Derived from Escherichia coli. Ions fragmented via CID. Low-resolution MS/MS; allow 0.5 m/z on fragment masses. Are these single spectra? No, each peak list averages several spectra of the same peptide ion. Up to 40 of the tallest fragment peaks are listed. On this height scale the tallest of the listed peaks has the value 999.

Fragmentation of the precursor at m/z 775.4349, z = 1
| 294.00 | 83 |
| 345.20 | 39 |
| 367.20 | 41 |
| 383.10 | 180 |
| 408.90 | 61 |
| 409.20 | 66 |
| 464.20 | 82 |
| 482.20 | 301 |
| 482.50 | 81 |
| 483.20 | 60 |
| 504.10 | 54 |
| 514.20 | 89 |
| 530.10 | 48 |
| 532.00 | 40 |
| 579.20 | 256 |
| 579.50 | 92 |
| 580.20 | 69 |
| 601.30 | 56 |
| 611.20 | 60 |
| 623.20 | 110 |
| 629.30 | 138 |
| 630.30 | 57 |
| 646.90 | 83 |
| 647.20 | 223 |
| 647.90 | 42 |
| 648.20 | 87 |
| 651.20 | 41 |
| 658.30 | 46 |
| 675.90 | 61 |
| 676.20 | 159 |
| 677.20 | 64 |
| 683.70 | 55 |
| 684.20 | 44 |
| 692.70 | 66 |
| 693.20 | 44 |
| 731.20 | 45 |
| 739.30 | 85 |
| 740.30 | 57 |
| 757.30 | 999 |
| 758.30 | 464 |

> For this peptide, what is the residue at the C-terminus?
Lysine, symbol K.

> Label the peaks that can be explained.
y2 294.00 | b5-H2O 464.20 | b5 482.20 | y5 579.20 | b6 629.30 | b6 13C 630.30 | y6 676.20 | y6 13C 677.20 | precursor-H2O 757.30

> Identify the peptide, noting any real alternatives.
VPGLDFK, 0.99

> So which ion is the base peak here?
m/z 757.30 is assigned as precursor-H2O, that is, the whole peptide after loss of water.

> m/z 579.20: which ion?
mz=579.20; ion=y5; description=the last 5 residues (GLDFK), charge 1+

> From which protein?
Bifunctional purine biosynthesis protein PurH (purH, P15639), residues 374 to 380.